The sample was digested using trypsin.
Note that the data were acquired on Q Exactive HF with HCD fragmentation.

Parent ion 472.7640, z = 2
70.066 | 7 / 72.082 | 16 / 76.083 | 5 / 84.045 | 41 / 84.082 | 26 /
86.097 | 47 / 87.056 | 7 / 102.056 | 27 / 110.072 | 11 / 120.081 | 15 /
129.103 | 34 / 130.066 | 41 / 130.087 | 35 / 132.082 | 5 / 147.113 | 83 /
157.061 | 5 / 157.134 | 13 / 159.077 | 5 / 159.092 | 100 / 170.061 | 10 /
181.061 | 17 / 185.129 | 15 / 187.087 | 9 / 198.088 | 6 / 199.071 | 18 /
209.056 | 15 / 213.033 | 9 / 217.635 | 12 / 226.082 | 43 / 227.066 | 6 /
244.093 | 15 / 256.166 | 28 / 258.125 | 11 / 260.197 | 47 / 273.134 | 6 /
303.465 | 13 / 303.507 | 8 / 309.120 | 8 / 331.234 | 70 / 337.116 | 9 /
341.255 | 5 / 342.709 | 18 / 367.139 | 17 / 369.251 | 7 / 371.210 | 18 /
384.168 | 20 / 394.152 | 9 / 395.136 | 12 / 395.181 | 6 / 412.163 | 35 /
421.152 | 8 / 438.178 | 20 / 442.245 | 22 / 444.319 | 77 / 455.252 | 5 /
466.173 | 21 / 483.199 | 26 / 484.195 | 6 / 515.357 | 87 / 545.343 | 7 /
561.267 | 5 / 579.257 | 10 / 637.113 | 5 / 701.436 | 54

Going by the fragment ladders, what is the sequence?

The precursor at m/z 472.7640 with charge 2+ has a neutral mass of 943.513 Da.

y series, read from the C-terminus, beginning at water plus a proton (19.018):
y1 147.113: +128.095 = K
y2 260.197: +113.084 = L/I
y3 331.234: +71.037 = A
y4 444.319: +113.085 = L/I
y5 515.357: +71.038 = A
y6 701.436: +186.079 = W
Going from the last y ion to the whole peptide (MH+): 243.08 = a mass that would fit D + Q, or E + N, or G + W

These singly charged ions give only part of the sequence: [243.08]WALALK. L stands for leucine or isoleucine, which have the same mass.

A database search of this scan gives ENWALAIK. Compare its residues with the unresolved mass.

243.08: EN, 243.086 by calculation
Peptide mass: 943.513 Da (calculated).

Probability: 99%
Peak identities:
imm E-H2O	84.045
imm K-NH3	84.082
imm L/I	86.097
imm N	87.056
a1	102.056
y1-H2O	129.103
y1-NH3	130.087
y1	147.113
internal AL-CO	157.134
imm W	159.092
internal AL	185.129
b2-H2O	226.082
b2-NH3	227.066
b2	244.093
internal ALA	256.166
internal WA	258.125
y2	260.197
y3	331.234
y6-NH3²⁺	342.709
internal ALAI	369.251
internal WAL	371.210
b3-H2O	412.163
internal WALA	442.245
y4	444.319
b4-H2O	483.199
y5	515.357
y6	701.436